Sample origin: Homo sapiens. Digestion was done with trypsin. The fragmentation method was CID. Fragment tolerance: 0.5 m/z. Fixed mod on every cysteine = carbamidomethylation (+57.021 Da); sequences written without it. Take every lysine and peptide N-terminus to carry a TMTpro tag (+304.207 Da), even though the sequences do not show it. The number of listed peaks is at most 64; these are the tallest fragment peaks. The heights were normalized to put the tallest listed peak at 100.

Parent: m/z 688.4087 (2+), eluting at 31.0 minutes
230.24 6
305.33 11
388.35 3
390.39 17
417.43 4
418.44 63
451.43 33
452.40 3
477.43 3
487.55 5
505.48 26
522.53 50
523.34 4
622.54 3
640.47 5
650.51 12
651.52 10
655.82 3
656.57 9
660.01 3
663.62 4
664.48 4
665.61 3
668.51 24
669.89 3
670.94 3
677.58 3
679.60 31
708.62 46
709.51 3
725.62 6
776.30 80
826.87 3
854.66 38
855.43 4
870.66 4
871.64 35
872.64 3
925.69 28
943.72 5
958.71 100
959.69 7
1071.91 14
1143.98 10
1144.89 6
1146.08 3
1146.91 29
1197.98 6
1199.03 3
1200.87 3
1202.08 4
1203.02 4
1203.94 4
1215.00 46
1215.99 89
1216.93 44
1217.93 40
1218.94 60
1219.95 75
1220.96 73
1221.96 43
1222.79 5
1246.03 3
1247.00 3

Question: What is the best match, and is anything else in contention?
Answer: LSYGEAK (99%)

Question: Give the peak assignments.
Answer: y6+ at 958.71; b1+ at 418.44; y2+ at 522.53; y4+ at 708.62; b5+ at 854.66; y5+ at 871.64; y1+ at 451.43; p-H2O++ at 679.60; b6+ at 925.69; b2+ at 505.48; b3+ at 668.51; a1+ at 390.39; b3-H2O+ at 650.51; y3+ at 651.52; y6+ isotope at 959.69; b4+ at 725.62; a3+ at 640.47; b2-H2O+ at 487.55; y2+ isotope at 523.34; a2+ at 477.43; y4+ isotope at 709.51; y5+ isotope at 872.64; y1+ isotope at 452.40

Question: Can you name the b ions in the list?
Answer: b1, b2, b3, b4, b5 and b6.

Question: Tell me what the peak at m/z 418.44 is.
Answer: At m/z 418.44 the ion is b1+, which denotes the first residue (L), charge 1+.

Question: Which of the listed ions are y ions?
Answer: y1, y2, y3, y4, y5 and y6.